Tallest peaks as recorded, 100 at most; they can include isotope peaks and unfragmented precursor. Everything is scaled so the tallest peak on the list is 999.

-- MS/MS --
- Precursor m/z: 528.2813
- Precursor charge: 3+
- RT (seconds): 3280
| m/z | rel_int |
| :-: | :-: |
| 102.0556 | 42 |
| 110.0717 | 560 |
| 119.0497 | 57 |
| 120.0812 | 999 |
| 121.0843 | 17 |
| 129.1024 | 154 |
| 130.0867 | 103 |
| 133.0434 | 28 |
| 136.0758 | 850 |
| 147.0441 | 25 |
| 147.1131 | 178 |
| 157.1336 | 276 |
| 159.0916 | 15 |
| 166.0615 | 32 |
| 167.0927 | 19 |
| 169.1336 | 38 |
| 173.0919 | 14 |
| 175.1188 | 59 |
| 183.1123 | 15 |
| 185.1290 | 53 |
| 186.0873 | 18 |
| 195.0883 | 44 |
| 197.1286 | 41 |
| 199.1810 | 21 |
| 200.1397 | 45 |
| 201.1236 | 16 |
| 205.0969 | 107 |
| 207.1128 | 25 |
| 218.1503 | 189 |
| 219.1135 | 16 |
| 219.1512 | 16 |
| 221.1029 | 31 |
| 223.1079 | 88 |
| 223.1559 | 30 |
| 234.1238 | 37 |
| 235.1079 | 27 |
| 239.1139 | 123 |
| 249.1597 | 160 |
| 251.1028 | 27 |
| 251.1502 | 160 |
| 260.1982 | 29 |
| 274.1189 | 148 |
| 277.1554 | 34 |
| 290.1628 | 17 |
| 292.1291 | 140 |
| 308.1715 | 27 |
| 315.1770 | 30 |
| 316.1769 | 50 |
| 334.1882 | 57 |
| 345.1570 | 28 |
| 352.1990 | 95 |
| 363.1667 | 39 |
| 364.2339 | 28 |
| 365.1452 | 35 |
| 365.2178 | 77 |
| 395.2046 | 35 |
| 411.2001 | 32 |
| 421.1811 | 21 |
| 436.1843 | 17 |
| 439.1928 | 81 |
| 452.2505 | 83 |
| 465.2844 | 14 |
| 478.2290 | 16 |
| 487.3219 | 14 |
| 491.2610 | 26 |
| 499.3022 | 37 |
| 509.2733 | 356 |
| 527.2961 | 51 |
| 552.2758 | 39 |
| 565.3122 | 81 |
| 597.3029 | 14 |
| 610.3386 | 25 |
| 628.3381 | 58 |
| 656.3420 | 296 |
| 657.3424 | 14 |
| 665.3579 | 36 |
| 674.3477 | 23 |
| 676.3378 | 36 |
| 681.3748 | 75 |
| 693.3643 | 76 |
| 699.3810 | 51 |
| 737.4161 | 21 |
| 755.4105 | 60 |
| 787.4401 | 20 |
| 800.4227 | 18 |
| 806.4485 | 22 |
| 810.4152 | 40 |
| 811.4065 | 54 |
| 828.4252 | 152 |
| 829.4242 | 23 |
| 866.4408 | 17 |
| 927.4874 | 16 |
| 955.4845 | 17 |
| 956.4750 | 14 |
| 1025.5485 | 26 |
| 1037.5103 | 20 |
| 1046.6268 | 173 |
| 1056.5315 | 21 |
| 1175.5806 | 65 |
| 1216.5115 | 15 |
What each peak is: 147.1131 -> y1 +K, 218.1503 -> y2 +A, 365.2178 -> y3 +F, 183.1123 -> y3²⁺, 452.2505 -> y4 +S, 509.2733 -> y5 +G, 656.3420 -> y6 +F, 755.4105 -> y7 +V, 955.4845 -> y9 +AE, 1056.5315 -> y10 +T, 597.3029 -> y11²⁺ +H, 277.1554 -> b2 +YL, 628.3381 -> b5 +LHT, 699.3810 -> b6 +A, 828.4252 -> b7 +E, 927.4874 -> b8 +V, 129.1024 -> y1-H2O, 130.0867 -> y1-NH3, 200.1397 -> y2-H2O, 201.1236 -> y2-NH3, 491.2610 -> y5-H2O, 866.4408 -> y8-H2O, 1175.5806 -> y11-H2O, 610.3386 -> b5-H2O, 681.3748 -> b6-H2O, 810.4152 -> b7-H2O, 674.3477 -> b12-H2O²⁺, 249.1597 -> a2, 173.0919 -> internal TA, 205.0969 -> internal FG, 207.1128 -> internal SF-CO, 219.1135 -> internal FA, 221.1029 -> internal HT-H2O, 223.1559 -> internal LH-CO, 235.1079 -> internal SF, 239.1139 -> internal HT, 251.1502 -> internal LH, 274.1189 -> internal FGS-H2O, 292.1291 -> internal FGS, 334.1882 -> internal LHT-H2O, 352.1990 -> internal LHT, 363.1667 -> internal GSFA, 364.2339 -> internal LLH, 439.1928 -> internal HTAE, 465.2844 -> internal LLHT, 102.0556 -> Imm-E, 110.0717 -> Imm-H, 120.0812 -> Imm-F, 136.0758 -> Imm-Y, 121.0843 -> Imm-F isotope, 219.1512 -> y2 isotope, 657.3424 -> y6 isotope, 829.4242 -> b7 isotope
Best match: YLLHTAEVFGSFAK
Estimated confidence: very strong
Bond coverage: 12 of 13
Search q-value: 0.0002
Protein match: Dihydrolipoyl dehydrogenase (lpdA, S5ZZX2)
Precursor neutral mass: 1581.822 Da
Likely also present: SYNAIC(+57.02)ALQGLGYR, charge 3, m/z 529.27; its peaks: 175.1188 -> y1, 251.1028 -> b2, 365.1452 -> b3, 395.2046 -> y3, 436.1843 -> b4, 565.3122 -> y5, 693.3643 -> y6, 806.4485 -> y7

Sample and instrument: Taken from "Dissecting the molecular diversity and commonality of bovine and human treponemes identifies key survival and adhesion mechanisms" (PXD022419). Conditions of this sample: organism: Treponema pedis; material: cell pellet. Protease used: trypsin. Source instrument: Q Exactive.